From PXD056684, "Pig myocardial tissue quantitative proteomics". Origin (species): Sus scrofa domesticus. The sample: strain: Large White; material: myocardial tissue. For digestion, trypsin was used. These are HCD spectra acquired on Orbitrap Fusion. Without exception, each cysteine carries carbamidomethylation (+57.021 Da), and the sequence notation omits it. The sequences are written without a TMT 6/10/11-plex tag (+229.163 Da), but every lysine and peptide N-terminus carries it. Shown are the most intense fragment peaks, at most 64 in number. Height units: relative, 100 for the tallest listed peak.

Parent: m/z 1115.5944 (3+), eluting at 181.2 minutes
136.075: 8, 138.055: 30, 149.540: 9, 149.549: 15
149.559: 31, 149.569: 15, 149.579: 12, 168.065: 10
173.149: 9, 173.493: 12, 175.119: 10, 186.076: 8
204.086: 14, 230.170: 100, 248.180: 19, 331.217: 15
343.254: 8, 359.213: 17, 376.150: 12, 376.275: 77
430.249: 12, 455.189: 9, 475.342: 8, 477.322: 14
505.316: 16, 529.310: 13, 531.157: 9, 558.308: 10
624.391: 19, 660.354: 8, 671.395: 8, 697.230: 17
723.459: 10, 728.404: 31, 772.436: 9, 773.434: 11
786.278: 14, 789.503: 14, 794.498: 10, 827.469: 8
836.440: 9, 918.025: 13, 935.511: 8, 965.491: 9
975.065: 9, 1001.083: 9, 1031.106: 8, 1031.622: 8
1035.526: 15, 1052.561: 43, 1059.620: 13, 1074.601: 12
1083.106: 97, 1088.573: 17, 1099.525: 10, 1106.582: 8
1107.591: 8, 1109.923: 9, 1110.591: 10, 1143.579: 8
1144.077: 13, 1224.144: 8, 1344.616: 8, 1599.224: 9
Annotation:
mz,ion
230.170,tag ion
331.217,a1
359.213,b1
376.275,y1
430.249,b2
505.316,y2
558.308,b3
965.491,b13(2+)
1001.083,y13(2+)
1059.620,y7
1109.923,parent-17(3+)
1143.579,b16(2+)
1144.077,b16(2+)+i
1344.616,b10
Ranked matches:
- EAQQEEGDLDVKEIQDAQELLEK (strong)
Modified residues: only the fixed ones
Formula: C135[13C]12H241N32[15N]3O52
Intensity explained: 30%
Bond coverage: 8 of 22
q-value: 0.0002
Precursor neutral mass: 3343.761 Da